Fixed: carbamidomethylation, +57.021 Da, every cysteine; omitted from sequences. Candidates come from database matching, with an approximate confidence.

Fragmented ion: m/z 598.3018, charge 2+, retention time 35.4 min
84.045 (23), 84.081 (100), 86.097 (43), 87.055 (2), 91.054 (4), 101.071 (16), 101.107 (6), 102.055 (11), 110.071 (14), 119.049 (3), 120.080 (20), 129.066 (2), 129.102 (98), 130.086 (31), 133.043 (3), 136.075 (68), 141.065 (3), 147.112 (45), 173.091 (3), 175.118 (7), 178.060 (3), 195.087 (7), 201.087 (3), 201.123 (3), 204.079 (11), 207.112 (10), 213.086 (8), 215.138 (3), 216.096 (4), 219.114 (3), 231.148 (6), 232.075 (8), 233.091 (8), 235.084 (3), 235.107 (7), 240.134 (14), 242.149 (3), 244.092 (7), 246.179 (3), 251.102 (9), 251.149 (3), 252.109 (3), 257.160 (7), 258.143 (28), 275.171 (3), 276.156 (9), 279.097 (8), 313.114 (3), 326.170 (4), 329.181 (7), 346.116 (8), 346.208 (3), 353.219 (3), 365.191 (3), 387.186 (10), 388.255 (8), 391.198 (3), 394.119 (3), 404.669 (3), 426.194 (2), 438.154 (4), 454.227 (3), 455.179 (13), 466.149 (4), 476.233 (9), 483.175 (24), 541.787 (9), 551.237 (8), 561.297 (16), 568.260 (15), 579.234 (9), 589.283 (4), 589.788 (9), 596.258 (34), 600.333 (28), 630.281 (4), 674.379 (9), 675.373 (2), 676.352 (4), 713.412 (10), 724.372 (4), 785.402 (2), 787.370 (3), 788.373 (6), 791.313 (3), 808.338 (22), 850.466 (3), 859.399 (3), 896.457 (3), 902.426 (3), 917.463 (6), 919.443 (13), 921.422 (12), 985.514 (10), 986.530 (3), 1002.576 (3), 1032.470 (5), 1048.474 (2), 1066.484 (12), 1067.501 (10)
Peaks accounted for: 147.11 is y1 +K, 275.17 is y2 +Q, 388.26 is y3 +I, 600.33 is y5 +PD, 713.41 is y6 +L, 850.47 is y7 +H, 232.08 is b2 +CA, 346.12 is b3 +N, 483.18 is b4 +H, 596.26 is b5 +L, 808.34 is b7 +PD, 404.67 is b7++, 921.42 is b8 +I, 129.10 is y1-H2O, 130.09 is y1-NH3, 257.16 is y2-H2O, 258.14 is y2-NH3, 466.15 is b4-NH3, 579.23 is b5-NH3, 791.31 is b7-NH3, 133.04 is a1, 204.08 is a2, 455.18 is a4, 568.26 is a5, 589.79 is prec-NH3++, 326.17 is int. LPD, 365.19 is int. NHL, 454.23 is int. PDIQ, 84.05 is Imm-Q-NH3, 84.08 is Imm-K-NH3, 86.10 is Imm-L/I, 87.06 is Imm-N, 101.07 is Imm-Q, 101.11 is Imm-K, 110.07 is Imm-H
Plausible peptides:
1. CANHLPDIQK (good, 90%)
PTMs: only the fixed ones
Molecular formula: C50H82N16O16S
Calculated monoisotopic mass: 1194.5815 Da
Precursor error: +6.3 ppm
Bonds covered: 7 of 9
Organism: Mytilus edulis
Neutral mass: 1194.589 Da
Probably mixed in: YDDQLSQQAK (2+), giving 279.10 is b2, 346.21 is y3, 561.30 is y5, 674.38 is y6, 917.46 is y8

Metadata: The sample was taken from Mytilus edulis. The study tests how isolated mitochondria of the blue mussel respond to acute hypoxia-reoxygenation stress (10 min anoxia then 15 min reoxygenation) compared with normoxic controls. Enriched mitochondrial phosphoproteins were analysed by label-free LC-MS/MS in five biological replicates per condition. The sample: material: digestive gland mitochondria; extract: phosphoprotein enrichment; treatment: normoxic control. Proteins were cut into peptides with trypsin. Acquired on Q Exactive.